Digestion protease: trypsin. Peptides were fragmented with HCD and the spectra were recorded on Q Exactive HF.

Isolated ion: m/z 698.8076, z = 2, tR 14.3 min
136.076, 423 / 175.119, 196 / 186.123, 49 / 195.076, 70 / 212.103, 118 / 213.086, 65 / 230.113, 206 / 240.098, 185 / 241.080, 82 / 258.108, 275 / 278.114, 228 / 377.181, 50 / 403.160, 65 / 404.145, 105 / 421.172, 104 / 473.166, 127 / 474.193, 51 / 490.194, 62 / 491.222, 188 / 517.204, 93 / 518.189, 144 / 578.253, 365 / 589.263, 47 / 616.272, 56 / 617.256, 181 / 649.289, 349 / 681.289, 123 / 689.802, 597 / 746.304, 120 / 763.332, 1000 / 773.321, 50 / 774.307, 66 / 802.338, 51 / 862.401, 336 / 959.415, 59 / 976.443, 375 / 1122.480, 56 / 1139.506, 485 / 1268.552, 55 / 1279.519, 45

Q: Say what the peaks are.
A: 175.119 = y1; 377.181 = y3; 491.222 = y5; 578.253 = y6; 649.289 = y7; 763.332 = y8; 862.401 = y9; 976.443 = y10; 1139.506 = y11; 1268.552 = y12; 258.108 = b2; 421.172 = b3; 474.193 = y5-17; 746.304 = y8-17; 959.415 = y10-17; 1122.480 = y11-17; 240.098 = b2-18; 241.080 = b2-17; 403.160 = b3-18; 404.145 = b3-17; 517.204 = b4-18; 518.189 = b4-17; 616.272 = b5-18; 617.256 = b5-17; 802.338 = b7-17; 230.113 = a2; 689.802 = prec-18^2; 278.114 = internal YN; 136.076 = imm Y

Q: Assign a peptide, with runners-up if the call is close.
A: QEYNVNASGGSDR [0.99]